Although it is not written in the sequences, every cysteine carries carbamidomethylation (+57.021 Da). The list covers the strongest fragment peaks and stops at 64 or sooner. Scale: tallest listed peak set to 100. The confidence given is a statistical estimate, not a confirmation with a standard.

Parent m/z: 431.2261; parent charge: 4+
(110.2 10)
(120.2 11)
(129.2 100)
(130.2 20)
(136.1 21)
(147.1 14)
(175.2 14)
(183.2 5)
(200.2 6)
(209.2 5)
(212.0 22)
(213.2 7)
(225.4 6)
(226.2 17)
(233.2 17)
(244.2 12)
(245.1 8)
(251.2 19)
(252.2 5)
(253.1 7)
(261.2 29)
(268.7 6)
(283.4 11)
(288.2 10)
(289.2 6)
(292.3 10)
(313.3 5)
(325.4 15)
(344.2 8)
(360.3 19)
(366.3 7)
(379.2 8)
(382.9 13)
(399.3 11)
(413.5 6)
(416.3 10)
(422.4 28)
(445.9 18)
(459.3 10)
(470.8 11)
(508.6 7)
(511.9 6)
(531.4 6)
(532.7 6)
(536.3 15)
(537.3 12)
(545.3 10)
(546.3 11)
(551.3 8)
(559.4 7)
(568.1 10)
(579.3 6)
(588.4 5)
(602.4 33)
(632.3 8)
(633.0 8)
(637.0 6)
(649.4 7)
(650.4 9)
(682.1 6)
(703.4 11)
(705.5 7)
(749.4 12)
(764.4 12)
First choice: AKLHDYYKDEVVNK
Posterior probability: 99%
PTMs: none
Matched intensity: 41%
Bonds covered: 11 of 13
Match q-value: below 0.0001
Precursor neutral mass: 1720.875 Da
Order taken from the database: A1-K2
Peak annotations: 110.2 (imm H); 129.2 (y(1)-H2O); 136.1 (imm Y); 147.1 (y(1)); 183.2 (b(2)-NH3); 200.2 (b(2)); 244.2 (y(2)-NH3); 261.2 (y(2)); 283.4 (b(5)^2); 313.3 (b(3)); 360.3 (y(3)); 416.3 (y(7)^2); 459.3 (y(4)); 470.8 (y(11)^3); 568.1 (b(9)^2); 579.3 (y(9)^2); 588.4 (y(5)); 632.3 (b(10)^2); 637.0 (y(10)^2); 682.1 (b(11)^2); 703.4 (y(6)); 705.5 (y(11)^2)

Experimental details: Sampled organism(s): Salmonella phage SPN3US. Experimental condition: material: cells; medium: M9CA medium with glucose. The proteins underwent trypsin digestion. The measurements were made on Orbitrap Fusion Lumos. The fragment scans are low resolution (about ±0.5 m/z).